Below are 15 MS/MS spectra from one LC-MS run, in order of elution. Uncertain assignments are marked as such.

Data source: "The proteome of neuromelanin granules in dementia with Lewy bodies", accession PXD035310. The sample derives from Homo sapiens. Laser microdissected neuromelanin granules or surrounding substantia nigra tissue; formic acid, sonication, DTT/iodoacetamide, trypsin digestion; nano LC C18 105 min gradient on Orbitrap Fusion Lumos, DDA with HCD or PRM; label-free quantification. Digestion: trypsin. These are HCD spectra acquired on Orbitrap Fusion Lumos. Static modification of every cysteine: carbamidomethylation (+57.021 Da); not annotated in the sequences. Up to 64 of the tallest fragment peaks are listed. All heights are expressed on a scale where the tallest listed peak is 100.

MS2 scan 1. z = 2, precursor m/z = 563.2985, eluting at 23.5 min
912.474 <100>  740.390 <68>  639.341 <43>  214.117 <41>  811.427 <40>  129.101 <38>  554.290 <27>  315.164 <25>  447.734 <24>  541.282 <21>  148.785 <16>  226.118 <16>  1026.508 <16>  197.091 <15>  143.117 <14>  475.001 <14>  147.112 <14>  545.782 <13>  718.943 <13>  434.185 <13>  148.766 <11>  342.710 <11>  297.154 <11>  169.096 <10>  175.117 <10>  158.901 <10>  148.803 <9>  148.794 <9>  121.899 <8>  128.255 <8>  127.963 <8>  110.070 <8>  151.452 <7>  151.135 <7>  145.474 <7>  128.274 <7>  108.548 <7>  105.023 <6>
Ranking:
- VNTATTTVYR	very strong
Molecular formula: C48H80N14O17
Theoretical neutral mass: 1124.5826 Da
Share of listed intensity explained: 58%
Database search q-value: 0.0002
Fragment assignments: 912.474 y8 | 740.390 y6 | 639.341 y5 | 214.117 b2 | 811.427 y7 | 554.290 precursor-H2O^2 | 315.164 b3 | 447.734 y8-H2O^2 | 1026.508 y9 | 197.091 b2-NH3 | 297.154 b3-H2O | 175.117 y1

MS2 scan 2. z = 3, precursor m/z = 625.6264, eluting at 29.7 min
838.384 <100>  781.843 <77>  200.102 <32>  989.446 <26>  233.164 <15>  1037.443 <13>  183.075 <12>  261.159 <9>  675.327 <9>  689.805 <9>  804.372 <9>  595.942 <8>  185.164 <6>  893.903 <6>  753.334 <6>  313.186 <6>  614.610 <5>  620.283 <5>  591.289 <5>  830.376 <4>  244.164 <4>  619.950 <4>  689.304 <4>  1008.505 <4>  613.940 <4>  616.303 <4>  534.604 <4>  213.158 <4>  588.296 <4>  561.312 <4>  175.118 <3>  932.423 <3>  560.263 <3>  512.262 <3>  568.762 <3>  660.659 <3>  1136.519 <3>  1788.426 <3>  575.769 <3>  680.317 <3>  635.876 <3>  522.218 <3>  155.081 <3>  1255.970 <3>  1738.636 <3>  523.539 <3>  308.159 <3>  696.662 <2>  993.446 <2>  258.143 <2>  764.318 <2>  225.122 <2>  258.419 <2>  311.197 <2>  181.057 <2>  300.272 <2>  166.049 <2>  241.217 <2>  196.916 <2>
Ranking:
- AQLGQEEEERGECLAR	strong
Molecular formula: C74H123N25O30S
Theoretical neutral mass: 1873.8588 Da
Share of listed intensity explained: 54%
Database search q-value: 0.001
Fragment assignments: 838.384 y14^2 | 781.843 y13^2 | 200.102 b2 | 183.075 b2-NH3 | 893.903 y15-NH3^2 | 753.334 y12^2 | 313.186 b3 | 620.283 precursor-NH3^3 isotope | 619.950 precursor-NH3^3 | 689.304 y11^2 | 175.118 y1 | 560.263 y9^2

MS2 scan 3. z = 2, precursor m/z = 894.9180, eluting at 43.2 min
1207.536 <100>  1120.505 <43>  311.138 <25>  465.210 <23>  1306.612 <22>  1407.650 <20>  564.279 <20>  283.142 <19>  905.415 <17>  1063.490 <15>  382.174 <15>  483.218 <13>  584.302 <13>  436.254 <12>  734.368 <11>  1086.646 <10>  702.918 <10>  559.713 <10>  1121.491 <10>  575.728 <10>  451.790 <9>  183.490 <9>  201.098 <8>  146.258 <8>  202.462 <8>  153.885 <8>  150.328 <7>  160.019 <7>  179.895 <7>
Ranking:
- YFATVSGSASEANVEEK	strong
Molecular formula: C77H117N19O30
Theoretical neutral mass: 1787.8214 Da
Share of listed intensity explained: 68%
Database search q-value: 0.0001
Fragment assignments: 1207.536 y12 | 1120.505 y11 | 311.138 b2 | 465.210 b4-H2O | 1306.612 y13 | 1407.650 y14 | 564.279 b5-H2O | 283.142 a2 | 905.415 y8 | 1063.490 y10 | 382.174 b3 | 483.218 b4

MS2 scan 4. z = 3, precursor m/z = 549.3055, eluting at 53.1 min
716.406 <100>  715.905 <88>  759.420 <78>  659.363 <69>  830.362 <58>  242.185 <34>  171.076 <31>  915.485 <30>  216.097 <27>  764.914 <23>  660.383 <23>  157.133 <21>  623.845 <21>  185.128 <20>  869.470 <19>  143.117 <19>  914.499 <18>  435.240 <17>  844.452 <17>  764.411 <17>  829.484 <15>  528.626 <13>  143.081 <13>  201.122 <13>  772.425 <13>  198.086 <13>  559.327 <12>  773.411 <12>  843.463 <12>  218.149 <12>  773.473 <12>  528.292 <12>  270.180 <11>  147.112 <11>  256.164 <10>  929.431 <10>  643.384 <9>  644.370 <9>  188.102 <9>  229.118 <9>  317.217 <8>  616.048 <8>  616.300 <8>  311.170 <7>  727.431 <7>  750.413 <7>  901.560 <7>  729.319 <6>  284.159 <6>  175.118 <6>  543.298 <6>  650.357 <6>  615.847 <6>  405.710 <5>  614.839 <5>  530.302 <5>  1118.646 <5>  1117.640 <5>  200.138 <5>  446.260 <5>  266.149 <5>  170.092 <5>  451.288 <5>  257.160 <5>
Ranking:
- QSISVLAGSTVEDVLK	strong
Molecular formula: C71H124N18O26
Theoretical neutral mass: 1644.8934 Da
Share of listed intensity explained: 42%
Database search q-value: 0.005
Fragment assignments: 716.406 y14^2 isotope | 715.905 y14^2 | 759.420 y15^2 | 659.363 y13^2 | 242.185 y2-H2O | 216.097 b2 | 198.086 b2-H2O | 147.112 y1 | 188.102 a2 | 311.170 b3-H2O | 750.413 y15-H2O^2 | 543.298 precursor-H2O^3 | 650.357 y13-H2O^2 | 615.847 y12^2

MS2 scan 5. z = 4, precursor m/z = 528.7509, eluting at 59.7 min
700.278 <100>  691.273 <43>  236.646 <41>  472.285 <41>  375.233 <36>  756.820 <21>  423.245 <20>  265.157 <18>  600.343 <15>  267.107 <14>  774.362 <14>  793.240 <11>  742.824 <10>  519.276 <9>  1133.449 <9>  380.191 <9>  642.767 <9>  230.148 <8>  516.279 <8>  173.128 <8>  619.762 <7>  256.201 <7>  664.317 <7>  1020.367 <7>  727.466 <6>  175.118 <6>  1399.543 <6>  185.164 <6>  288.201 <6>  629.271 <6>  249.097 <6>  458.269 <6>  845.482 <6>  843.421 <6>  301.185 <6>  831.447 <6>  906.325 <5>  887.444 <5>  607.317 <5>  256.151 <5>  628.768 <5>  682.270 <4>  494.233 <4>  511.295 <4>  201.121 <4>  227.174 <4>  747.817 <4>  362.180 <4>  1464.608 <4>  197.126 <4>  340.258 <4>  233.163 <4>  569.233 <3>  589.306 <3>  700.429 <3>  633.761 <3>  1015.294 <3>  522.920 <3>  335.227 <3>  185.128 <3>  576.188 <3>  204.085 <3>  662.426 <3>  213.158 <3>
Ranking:
- DTTSSSSADSTIMDIQVPTR	weak
Fragment assignments: 236.646 y4^2 | 472.285 y4 | 600.343 y5 | 175.118 y1 | 1399.543 b14

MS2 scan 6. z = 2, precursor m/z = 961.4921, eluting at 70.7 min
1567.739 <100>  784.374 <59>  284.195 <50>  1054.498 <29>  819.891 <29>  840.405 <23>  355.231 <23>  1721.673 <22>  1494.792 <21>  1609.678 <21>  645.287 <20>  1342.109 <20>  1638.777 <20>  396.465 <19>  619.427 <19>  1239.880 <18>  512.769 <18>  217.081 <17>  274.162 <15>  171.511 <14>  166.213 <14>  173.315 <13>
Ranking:
- VLAAPSSELDVNTDIYSK	weak
Fragment assignments: 1567.739 y14 | 784.374 y14^2 | 284.195 b3 | 1054.498 y9 | 819.891 y15^2 | 840.405 y7 | 355.231 b4 | 1638.777 y15 | 217.081 internal SE

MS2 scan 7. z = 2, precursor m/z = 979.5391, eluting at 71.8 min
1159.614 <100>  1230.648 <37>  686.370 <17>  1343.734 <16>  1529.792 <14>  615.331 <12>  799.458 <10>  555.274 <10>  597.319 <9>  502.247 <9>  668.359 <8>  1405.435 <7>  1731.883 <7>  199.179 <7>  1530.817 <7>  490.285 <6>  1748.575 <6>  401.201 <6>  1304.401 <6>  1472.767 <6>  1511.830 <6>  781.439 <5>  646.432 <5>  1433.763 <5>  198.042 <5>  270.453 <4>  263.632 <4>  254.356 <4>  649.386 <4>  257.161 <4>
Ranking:
- IITTGELAPQETTITEIK	strong
Molecular formula: C86H148N20O31
Theoretical neutral mass: 1957.0619 Da
Share of listed intensity explained: 68%
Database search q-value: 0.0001
Fragment assignments: 1159.614 y10 | 1230.648 y11 | 1343.734 y12 | 1529.792 y14 | 615.331 b6 | 799.458 b8 | 597.319 b6-H2O | 1731.883 y16 | 199.179 a2 | 490.285 y4 | 401.201 internal TGEL | 1472.767 y13 | 781.439 b8-H2O

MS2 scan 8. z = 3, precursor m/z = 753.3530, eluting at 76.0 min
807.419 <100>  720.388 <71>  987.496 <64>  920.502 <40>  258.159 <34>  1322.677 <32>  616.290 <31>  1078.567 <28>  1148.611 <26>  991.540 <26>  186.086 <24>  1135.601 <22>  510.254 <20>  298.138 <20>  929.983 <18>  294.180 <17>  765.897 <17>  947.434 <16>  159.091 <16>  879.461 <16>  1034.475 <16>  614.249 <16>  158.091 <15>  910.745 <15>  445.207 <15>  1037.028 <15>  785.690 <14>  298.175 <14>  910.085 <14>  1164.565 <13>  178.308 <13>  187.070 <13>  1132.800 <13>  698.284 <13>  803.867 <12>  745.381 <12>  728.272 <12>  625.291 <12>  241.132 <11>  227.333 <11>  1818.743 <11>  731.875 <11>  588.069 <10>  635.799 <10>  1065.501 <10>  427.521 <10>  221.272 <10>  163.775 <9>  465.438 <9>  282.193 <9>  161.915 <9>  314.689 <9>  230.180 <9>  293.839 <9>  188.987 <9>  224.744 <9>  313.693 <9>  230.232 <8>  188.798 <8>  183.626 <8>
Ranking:
- GENQGQTFTCGSALSPITDFK	very strong
Molecular formula: C96H148N26O35S
Theoretical neutral mass: 2257.0321 Da
Share of listed intensity explained: 34%
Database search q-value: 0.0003
Fragment assignments: 807.419 y7 | 720.388 y6 | 920.502 y8 | 1078.567 y10 | 991.540 y9 | 1135.601 y11 | 510.254 y4 | 294.180 y2 | 614.249 b6 | 298.175 internal LSP | 187.070 b2

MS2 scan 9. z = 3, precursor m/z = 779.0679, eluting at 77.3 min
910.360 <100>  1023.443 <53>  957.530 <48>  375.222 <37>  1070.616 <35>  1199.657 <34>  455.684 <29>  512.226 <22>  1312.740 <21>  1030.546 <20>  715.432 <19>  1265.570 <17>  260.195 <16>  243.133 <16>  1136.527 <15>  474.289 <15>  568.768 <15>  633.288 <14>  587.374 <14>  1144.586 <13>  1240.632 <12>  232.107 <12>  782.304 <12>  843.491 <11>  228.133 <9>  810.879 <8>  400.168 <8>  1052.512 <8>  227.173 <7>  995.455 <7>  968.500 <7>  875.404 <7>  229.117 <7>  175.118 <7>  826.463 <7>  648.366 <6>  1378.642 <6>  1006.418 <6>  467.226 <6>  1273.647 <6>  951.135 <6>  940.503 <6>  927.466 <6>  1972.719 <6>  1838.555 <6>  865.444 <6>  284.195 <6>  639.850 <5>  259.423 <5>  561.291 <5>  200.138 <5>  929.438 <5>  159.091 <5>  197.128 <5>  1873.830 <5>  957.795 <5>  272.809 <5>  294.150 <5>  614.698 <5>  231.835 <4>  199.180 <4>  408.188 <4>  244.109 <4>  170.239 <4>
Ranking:
- NGGHETDAQILELNQQLVDLK	very strong
Molecular formula: C99H163N29O36
Theoretical neutral mass: 2334.1816 Da
Share of listed intensity explained: 75%
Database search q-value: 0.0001
Fragment assignments: 910.360 b9 | 1023.443 b10 | 957.530 y8 | 375.222 y3 | 1070.616 y9 | 1199.657 y10 | 455.684 b9^2 | 512.226 b10^2 | 1312.740 y11 | 715.432 y6 | 1265.570 b12 | 260.195 y2 | 243.133 internal LE | 1136.527 b11 | 474.289 y4 | 568.768 b11^2 | 633.288 b12^2 | 587.374 y5 | 782.304 b8 | 843.491 y7 | 228.133 internal LN | 810.879 b15^2 | 227.173 internal IL | 995.455 a10 | 229.117 internal DL | 826.463 y7-NH3 | 648.366 y11-NH3^2 | 1378.642 b13 | 1006.418 b10-NH3 | 940.503 y8-NH3 | 200.138 internal LN-CO | 199.180 internal IL-CO

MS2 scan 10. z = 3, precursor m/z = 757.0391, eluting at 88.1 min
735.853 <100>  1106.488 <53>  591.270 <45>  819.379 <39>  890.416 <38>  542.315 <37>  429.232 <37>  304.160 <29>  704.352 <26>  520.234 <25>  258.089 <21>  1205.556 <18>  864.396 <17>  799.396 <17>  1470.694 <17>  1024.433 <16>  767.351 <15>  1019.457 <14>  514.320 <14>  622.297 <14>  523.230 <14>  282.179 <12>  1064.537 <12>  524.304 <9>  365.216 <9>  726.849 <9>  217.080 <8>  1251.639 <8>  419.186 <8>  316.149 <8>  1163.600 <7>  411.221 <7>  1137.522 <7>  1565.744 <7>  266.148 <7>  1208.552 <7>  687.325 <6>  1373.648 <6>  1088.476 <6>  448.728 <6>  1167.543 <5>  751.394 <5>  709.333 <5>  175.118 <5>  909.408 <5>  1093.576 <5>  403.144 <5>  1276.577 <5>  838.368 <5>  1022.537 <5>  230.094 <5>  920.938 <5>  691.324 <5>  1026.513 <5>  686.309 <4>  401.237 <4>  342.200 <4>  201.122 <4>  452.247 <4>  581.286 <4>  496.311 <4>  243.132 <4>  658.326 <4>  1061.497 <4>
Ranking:
- LSVEIPCPPAVSEADLATDER	very strong
Molecular formula: C96H157N25O36S
Theoretical neutral mass: 2268.0944 Da
Share of listed intensity explained: 86%
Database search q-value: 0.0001
Fragment assignments: 735.853 y14^2 | 1106.488 y10 | 591.270 y5 | 819.379 y7 | 890.416 y8 | 542.315 b5 | 429.232 b4 | 304.160 y2 | 704.352 y6 | 520.234 y4 | 258.089 internal PC | 1205.556 y11 | 864.396 y16^2 | 799.396 b7 | 1470.694 y14 | 1019.457 y9 | 514.320 a5 | 622.297 internal PCPPAV | 523.230 internal PCPPA | 282.179 b3-H2O | 1064.537 b10 | 524.304 b5-H2O | 365.216 internal PPAV | 726.849 y14-H2O^2 | 217.080 internal SE | 419.186 y3 | 316.149 internal SVE | 1163.600 b11 | 411.221 b4-H2O | 1565.744 b15 | 266.148 internal PPA | 687.325 y13^2 | 1373.648 y13 | 1088.476 y10-H2O | 175.118 y1 | 403.144 internal SEAD | 230.094 internal PC-CO | 920.938 y17^2 | 401.237 a4 | 342.200 internal VEI | 201.122 b2 | 452.247 internal PPAVS | 581.286 internal PPAVSE | 243.132 internal EI

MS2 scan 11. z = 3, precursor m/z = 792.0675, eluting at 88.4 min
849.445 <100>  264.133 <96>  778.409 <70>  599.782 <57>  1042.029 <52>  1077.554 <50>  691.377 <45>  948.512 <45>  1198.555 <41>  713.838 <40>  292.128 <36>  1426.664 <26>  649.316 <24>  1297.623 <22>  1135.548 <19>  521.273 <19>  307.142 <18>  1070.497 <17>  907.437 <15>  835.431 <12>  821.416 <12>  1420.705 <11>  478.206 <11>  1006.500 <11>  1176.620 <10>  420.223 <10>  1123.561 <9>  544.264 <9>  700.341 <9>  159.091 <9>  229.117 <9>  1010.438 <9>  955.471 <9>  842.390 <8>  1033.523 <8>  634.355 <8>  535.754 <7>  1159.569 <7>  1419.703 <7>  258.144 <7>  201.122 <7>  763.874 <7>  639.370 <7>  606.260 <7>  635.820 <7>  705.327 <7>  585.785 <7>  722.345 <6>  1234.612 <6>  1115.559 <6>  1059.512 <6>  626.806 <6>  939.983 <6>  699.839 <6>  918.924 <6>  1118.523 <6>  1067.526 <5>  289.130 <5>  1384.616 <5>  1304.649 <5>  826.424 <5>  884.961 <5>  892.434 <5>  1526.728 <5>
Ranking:
- (+42.01)-EVEEIYKHQVEKMQAPAFR	weak
- (+42.01)-EVEEIYKHQEVKMQAPAFR	very weak
Two adjacent residues could be the other way round.
Fragment assignments for the first candidate: 599.782 b9^2 | 1198.555 b9 | 713.838 b11^2 | 1426.664 b11 | 649.316 b10^2 | 1297.623 b10 | 1070.497 b8 | 907.437 b14^2 | 535.754 b8^2 | 1159.569 y10-NH3 | 705.327 b11-NH3^2 | 1304.649 y11

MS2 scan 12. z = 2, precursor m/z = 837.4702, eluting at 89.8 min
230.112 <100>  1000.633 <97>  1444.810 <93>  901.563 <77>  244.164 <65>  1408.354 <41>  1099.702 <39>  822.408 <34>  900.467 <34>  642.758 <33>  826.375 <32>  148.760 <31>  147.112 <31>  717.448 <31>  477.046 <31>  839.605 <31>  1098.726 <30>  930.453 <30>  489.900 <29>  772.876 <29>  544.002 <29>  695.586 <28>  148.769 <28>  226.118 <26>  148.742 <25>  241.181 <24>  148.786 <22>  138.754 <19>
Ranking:
- TQEDTVVALSVTGILK	strong
Molecular formula: C73H128N18O26
Theoretical neutral mass: 1672.9247 Da
Share of listed intensity explained: 42%
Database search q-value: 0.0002
Fragment assignments: 230.112 b2 | 1000.633 y10 | 1444.810 y14 | 901.563 y9 | 1099.702 y11 | 147.112 y1 | 717.448 y7

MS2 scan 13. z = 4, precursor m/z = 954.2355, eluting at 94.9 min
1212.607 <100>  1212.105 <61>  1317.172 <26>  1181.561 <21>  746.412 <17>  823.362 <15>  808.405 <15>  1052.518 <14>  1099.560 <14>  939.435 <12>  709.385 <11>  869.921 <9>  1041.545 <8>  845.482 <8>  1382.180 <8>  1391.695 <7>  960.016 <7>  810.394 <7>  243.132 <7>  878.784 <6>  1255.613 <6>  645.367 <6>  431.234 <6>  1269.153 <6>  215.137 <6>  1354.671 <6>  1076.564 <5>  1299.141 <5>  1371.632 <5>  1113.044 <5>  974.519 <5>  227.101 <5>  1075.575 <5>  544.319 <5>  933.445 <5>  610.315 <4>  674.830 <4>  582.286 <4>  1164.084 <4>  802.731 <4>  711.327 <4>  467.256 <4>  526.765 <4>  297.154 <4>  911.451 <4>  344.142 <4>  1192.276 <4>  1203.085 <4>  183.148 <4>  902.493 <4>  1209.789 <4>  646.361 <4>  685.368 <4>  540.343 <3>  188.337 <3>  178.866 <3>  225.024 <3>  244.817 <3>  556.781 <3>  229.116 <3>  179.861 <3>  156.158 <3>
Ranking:
- IEPAQAVDEVEPLPEDYYTRPVNLTEVTTLQQR	strong
Molecular formula: C168H265N43O58
Theoretical neutral mass: 3812.9109 Da
Share of listed intensity explained: 66%
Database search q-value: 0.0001
Fragment assignments: 1212.607 y20^2 isotope | 1212.105 y20^2 | 1317.172 y22^2 | 1181.561 b11 | 746.412 y6 | 808.405 y20^3 | 1052.518 b10 | 709.385 b7 | 1041.545 y17^2 | 845.482 y7 | 1391.695 b13 | 960.016 y16^2 | 243.132 b2 | 645.367 y5 | 431.234 y3 | 215.137 a2 | 974.519 y8 | 227.101 internal EP | 1075.575 y9 | 544.319 y4 | 610.315 b6 | 582.286 internal PAQAVD | 467.256 internal PAQAV | 297.154 internal PAQ | 344.142 internal VDE | 229.116 internal EV

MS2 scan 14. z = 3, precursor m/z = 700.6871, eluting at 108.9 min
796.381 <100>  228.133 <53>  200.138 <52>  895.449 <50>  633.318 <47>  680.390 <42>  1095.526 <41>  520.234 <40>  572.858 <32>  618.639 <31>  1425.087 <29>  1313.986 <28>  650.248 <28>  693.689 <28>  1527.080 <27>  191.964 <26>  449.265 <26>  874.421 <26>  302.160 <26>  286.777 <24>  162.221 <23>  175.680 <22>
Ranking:
- NLEYTASLLEAVYIDETR	strong
Molecular formula: C93H146N22O33
Theoretical neutral mass: 2099.0423 Da
Share of listed intensity explained: 51%
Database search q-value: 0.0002
Fragment assignments: 796.381 y6 | 228.133 b2 | 200.138 a2 | 895.449 y7 | 633.318 y5 | 1095.526 y9 | 520.234 b4 | 874.421 b8-H2O

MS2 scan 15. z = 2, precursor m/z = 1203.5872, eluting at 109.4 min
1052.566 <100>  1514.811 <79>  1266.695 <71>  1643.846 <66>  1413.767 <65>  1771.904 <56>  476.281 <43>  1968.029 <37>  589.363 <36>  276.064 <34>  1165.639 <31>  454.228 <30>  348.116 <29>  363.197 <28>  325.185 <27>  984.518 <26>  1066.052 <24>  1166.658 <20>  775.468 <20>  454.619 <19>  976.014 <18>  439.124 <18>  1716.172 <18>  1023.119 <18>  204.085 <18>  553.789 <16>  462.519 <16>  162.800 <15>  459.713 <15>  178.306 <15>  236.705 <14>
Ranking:
- DCYPVQETFTINYSVILSTR	very strong
Molecular formula: C107H164N26O35S
Theoretical neutral mass: 2405.1573 Da
Share of listed intensity explained: 79%
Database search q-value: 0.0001
Fragment assignments: 1052.566 y9 | 1514.811 y13 | 1266.695 y11 | 1643.846 y14 | 1413.767 y12 | 1771.904 y15 | 476.281 y4 | 1968.029 y17 | 589.363 y5 | 276.064 b2 | 1165.639 y10 | 454.228 internal PVQE | 363.197 y3 | 325.185 internal PVQ | 984.518 y17^2 | 1066.052 y18^2 | 775.468 y7 | 976.014 y17-NH3^2 | 439.124 b3